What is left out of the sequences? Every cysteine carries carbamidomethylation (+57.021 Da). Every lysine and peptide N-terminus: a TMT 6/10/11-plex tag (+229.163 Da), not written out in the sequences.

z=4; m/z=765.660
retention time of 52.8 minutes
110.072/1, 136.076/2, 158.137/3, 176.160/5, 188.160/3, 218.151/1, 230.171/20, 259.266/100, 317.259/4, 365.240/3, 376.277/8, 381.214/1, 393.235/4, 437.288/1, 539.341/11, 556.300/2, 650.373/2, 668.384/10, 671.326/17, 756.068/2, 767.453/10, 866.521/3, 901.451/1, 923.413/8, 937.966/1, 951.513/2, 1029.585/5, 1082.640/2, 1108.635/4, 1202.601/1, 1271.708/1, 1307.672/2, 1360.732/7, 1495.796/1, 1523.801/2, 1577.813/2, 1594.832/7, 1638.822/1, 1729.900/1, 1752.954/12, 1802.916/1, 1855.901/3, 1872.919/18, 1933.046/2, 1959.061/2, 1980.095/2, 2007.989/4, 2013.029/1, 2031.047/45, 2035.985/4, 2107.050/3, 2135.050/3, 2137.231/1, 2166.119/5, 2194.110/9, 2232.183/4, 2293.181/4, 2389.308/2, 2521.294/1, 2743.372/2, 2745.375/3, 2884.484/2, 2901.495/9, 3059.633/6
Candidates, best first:
- YYDHDKKDYDYVVEYK (very strong)
Modified residues: only the fixed ones
Formula: C132[13C]16H215N25[15N]4O40
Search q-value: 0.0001
Precursor neutral mass: 3058.611 Da
Stretches of unproven order: H4-D5, K6-D8, Y9-D10
Ion assignments:
110.07,immonium H
136.08,immonium Y
230.17,intact tag
365.24,a1
376.28,y1
393.24,b1
539.34,y2
556.30,b2
650.37,y3-H2O
668.38,y3
671.33,b3
767.45,y4
866.52,y5
923.41,b5
1029.59,y6
1307.67,y8
1752.95,b8
2013.03,b10-H2O
2031.05,b10
2137.23,y11
2166.12,a11
2194.11,b11
2293.18,b12
2389.31,y13
2521.29,b14
3059.63,parent

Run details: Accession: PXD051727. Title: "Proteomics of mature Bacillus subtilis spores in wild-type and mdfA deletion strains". Origin (species): Bacillus subtilis PY79. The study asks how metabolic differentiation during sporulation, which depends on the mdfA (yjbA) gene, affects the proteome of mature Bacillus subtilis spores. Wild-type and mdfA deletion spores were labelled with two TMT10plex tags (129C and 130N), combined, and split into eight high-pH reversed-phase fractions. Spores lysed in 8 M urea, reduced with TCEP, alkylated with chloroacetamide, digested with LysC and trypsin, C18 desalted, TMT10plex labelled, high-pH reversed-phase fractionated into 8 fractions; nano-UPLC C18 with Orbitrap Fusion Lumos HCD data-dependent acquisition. Experimental condition: strain: PY79; material: mature spores; extract: high pH reversed-phase peptide fraction; fraction: 4. Cleaved with trypsin.